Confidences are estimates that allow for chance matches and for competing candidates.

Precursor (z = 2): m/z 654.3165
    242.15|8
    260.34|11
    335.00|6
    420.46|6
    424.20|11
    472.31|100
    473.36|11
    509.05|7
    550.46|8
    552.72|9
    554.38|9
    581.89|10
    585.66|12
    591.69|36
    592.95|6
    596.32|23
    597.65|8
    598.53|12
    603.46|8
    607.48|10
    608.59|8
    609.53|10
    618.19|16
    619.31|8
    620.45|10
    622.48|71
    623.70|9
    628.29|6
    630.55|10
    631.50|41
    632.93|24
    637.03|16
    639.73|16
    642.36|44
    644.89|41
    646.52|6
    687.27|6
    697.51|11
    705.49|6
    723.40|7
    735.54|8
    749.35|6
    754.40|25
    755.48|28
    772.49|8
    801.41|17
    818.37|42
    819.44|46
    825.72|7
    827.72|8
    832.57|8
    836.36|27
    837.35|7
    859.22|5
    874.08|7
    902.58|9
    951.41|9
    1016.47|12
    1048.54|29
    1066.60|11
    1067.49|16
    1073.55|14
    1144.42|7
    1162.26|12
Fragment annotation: y2 +LK (260.34), y4 +PD (472.31), y6 +GL (642.36), y7 +I (755.48), y8 +M[+15.9949] (902.58), y9 +N (1016.47), y9++ (509.05), y10 +G (1073.55), b7 (723.40), b8 +L (836.36), b10 +PD (1048.54), y2-H2O (242.15), b8-H2O (818.37), b11-NH3 (1144.42), precursor-H2O++ (644.89), y4 iso1 (473.36), b8 iso1 (837.35)
Best hit: SM[+15.9949]GNM[+15.9949]IGLPDLK
Assignment confidence: near certain, 99%
Not ruled out: none in contention
Monoisotopic mass: 1306.6261 Da | Error: -5.9 ppm | Matched intensity: 39% | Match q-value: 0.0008 | Taxon: Serendipita vermifera | Observed mass: 1306.618 Da

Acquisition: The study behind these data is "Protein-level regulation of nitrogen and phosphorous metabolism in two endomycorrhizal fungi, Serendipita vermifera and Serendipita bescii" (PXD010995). Source organism: Serendipita vermifera MAFF 305830. Proteins were digested with trypsin. Expect fragment mass errors of up to 0.5 m/z.